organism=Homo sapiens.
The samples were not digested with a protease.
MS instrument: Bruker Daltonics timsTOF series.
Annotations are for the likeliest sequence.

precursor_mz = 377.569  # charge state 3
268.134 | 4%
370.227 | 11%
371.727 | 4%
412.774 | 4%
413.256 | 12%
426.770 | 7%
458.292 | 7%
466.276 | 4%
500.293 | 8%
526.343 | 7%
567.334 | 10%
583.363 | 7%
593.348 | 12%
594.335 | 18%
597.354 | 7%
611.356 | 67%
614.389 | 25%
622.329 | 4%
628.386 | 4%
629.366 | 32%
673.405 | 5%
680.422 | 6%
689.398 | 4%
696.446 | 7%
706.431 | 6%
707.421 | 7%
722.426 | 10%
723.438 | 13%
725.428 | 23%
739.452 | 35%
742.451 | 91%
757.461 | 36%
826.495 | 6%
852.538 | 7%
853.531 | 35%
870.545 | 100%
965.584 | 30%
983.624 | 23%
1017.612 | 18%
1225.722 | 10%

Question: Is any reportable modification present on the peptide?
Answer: No, none.

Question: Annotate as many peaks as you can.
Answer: y7 = 870.545, y6 = 742.451, y5 = 614.389, y6-NH3 = 725.428, y8 = 983.624, internal KQR = 413.256, y7-H2O²⁺ = 426.770, y7-H2O = 852.538, y4 = 458.292, internal LKQR = 526.343, b5 = 673.405, y6²⁺ = 371.727

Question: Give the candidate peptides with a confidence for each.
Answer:
#1 FLKQRPTKL [firm, 99%]